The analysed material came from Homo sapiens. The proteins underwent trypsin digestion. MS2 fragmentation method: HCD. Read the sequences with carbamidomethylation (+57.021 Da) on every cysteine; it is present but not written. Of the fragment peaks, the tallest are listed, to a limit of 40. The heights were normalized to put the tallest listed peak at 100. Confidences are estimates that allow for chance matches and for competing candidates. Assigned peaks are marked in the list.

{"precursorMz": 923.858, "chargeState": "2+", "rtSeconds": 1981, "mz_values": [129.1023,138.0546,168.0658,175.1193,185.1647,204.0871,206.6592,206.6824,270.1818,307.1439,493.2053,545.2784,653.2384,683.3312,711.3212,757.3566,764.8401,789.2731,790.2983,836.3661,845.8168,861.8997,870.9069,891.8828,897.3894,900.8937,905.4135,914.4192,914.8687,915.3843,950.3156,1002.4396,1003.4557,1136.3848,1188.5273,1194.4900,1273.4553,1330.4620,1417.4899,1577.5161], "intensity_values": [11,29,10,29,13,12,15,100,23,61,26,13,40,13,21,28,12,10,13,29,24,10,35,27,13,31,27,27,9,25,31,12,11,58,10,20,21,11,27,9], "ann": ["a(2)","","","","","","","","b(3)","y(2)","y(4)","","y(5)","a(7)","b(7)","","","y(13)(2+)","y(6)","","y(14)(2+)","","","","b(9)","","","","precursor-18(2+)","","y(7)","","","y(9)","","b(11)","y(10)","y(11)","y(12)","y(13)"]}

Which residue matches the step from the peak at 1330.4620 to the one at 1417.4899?
Peak-to-peak difference 87.0279; matches serine (S), residue mass 87.0320.

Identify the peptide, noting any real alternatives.
GVLCSGHGECHCGECK (confident, 99%)

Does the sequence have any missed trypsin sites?
No, none.

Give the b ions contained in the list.
b3, b7, b9 and b11.

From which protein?
Integrin beta-5 (ITGB5, P18084), residues 560 to 575.